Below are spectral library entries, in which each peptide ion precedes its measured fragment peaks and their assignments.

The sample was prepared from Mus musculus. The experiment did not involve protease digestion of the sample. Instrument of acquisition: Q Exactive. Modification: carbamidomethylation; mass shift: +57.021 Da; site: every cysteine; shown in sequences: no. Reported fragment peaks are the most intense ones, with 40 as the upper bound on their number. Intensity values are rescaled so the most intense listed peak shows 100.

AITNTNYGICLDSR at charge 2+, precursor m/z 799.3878
<peaks>
110.0713, 9
120.0808, 8
129.1021, 23
136.0754, 15 [Y immonium]
157.1333, 44 [a2]
185.1279, 29 [b2]
216.0973, 29 [TN internal]
262.1501, 50 [y2]
286.1750, 10 [b3]
339.2015, 10
377.1774, 16 [y3]
490.2622, 9 [y4]
573.8153, 26
585.3253, 17
650.2903, 53 [y5]
763.3745, 19 [y6]
764.0463, 9
793.0604, 13
793.3887, 21
793.7216, 14
794.0515, 12
820.3950, 95 [y7]
983.4558, 40 [y8]
1017.4543, 8
1050.5750, 23
1097.4980, 42 [y9]
1139.5425, 14
1147.6288, 100
1180.5250, 9
1198.5503, 27 [y10]
1219.6089, 11
1247.5942, 18
1312.5903, 18 [y11]
1395.6108, 21
1413.6361, 19 [y12]
1579.7637, 19
1595.8115, 18
1598.7593, 26
1721.8501, 8
1849.9369, 16
</peaks>
Confidence: very strong

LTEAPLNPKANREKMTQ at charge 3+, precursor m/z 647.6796
<peaks>
102.0555, 4 [E immonium]
110.0717, 4
129.1023, 12
136.0756, 3
142.1225, 9
147.0764, 4 [y1]
152.1069, 4
169.1333, 3
183.1491, 4 [PL-CO internal]
187.1439, 18 [a2]
197.1284, 11 [b2-H2O]
203.1028, 3
211.1438, 4 [PL internal]
215.1389, 13 [b2]
231.0973, 6 [y2-NH3]
302.1343, 4 [TEA internal]
325.1867, 11 [PLN internal]
326.1690, 8 [b3-H2O]
344.1814, 3 [b3]
715.3842, 3 [y12²⁺]
977.4803, 4 [y8]
1105.5618, 3
1148.6373, 3
1185.5861, 5
1202.6274, 36 [y10]
1266.5742, 5
1279.6863, 3
1299.6504, 5 [y11-NH3]
1316.6848, 15 [y11]
1509.7906, 12 [y13-NH3]
1526.8030, 100 [y13]
1580.8135, 10 [y14-NH3]
1597.8457, 46 [y14]
1620.8042, 5
1708.8702, 23 [y15-H2O]
1726.8860, 55 [y15]
1810.8905, 6 [y16-NH3]
1827.9386, 30 [y16]
1837.9187, 5
1922.9548, 5
</peaks>
Confidence: very strong